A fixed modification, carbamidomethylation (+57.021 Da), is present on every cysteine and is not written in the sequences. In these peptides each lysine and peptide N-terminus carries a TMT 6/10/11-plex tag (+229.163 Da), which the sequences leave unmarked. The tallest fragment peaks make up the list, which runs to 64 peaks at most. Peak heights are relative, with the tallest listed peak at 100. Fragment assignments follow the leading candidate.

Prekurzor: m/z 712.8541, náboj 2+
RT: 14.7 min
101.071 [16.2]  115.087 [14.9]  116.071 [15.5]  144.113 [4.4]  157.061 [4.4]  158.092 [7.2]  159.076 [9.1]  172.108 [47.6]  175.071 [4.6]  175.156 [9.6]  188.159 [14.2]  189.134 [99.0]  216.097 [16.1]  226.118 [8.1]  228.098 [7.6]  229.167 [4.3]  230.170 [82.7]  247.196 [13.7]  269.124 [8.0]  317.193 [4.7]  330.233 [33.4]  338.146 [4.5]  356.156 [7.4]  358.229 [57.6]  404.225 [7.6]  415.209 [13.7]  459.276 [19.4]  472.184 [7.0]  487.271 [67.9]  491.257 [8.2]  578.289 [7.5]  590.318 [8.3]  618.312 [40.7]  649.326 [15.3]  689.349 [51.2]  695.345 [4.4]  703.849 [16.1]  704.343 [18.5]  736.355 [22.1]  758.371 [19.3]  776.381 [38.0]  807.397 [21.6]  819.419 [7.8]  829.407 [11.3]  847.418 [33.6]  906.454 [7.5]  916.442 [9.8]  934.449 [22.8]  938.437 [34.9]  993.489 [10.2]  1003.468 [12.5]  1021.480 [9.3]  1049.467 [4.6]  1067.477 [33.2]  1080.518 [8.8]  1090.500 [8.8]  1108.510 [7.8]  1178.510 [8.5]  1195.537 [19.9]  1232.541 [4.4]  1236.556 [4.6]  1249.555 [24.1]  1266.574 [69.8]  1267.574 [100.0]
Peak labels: 189.13 is y1, 317.19 is y2, 404.23 is y3, 491.26 is y4, 578.29 is y5, 649.33 is y6, 736.36 is y7, 807.40 is y8, 938.44 is y9, 1067.48 is y10, 358.23 is b1, 487.27 is b2, 618.31 is b3, 689.35 is b4, 776.38 is b5, 847.42 is b6, 934.45 is b7, 1021.48 is b8, 1108.51 is b9, 172.11 is y1-NH3, 1049.47 is y10-H2O, 758.37 is b5-H2O, 829.41 is b6-H2O, 916.44 is b7-H2O, 1003.47 is b8-H2O, 1090.50 is b9-H2O, 330.23 is a1, 459.28 is a2, 590.32 is a3, 819.42 is a6, 906.45 is a7, 993.49 is a8, 1080.52 is a9, 703.85 is p-H2O++, 704.34 is p-NH3++, 157.06 is internal-SS-H2O, 159.08 is internal-AS, 175.07 is internal-SS, 216.10 is internal-SQ, 101.07 is imm(Q), 230.17 is intact tag
Assignment: QEMASASSSQR(me) (confidence 90%)
Elemental formula: C53[13C]4H98N17[15N]O22S | Theoretical neutral mass: 1423.6928 Da | Precursor error: +0.6 ppm | Matched intensity: 72% | Bonds covered: 10 of 10 | Neutral mass: 1423.694 Da

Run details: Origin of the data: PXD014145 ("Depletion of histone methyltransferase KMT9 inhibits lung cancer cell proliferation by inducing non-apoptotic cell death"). Organism: Homo sapiens. The sample: strain: A549; material: cells; time: 3 days after transfection; medium: DMEM with 10% fetal calf serum; mixed conditions: siControl and siKMT9alpha knock-down, 4 replicates each. The proteins had been digested by trypsin. Acquisition details: instrument Q Exactive, fragmentation HCD.